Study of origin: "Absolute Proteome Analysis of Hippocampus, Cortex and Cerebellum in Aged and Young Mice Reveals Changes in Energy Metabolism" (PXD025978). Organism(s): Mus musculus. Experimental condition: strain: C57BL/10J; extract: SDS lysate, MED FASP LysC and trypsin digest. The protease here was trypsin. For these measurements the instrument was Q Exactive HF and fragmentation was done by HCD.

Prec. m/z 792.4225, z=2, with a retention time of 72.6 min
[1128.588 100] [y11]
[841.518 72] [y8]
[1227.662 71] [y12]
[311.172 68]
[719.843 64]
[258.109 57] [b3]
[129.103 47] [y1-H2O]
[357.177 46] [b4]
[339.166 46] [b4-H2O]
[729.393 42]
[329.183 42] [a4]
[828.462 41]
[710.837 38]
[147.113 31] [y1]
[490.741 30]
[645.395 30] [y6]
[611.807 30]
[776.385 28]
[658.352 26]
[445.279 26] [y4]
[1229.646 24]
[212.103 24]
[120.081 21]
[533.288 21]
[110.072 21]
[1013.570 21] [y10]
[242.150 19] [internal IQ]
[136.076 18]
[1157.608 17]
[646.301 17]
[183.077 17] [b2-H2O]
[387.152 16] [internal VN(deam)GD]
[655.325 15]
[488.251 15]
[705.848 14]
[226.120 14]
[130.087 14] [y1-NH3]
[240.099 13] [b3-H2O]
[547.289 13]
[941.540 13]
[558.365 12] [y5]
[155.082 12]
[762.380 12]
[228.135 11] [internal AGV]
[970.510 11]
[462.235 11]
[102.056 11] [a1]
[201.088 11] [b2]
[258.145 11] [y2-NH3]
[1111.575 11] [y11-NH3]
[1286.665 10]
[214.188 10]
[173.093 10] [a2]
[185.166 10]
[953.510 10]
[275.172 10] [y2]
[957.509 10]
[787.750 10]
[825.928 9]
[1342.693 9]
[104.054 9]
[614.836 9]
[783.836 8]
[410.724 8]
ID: EAGVVN(deam)GDPVSLGIQK
Confidence in the match: very high
Formula: C68H114N18O25 | Cleavages seen: 11 of 15 | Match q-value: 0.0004 | Residues whose order the peaks leave open: E1-A2, G7-D8, P9-V10, G13-I14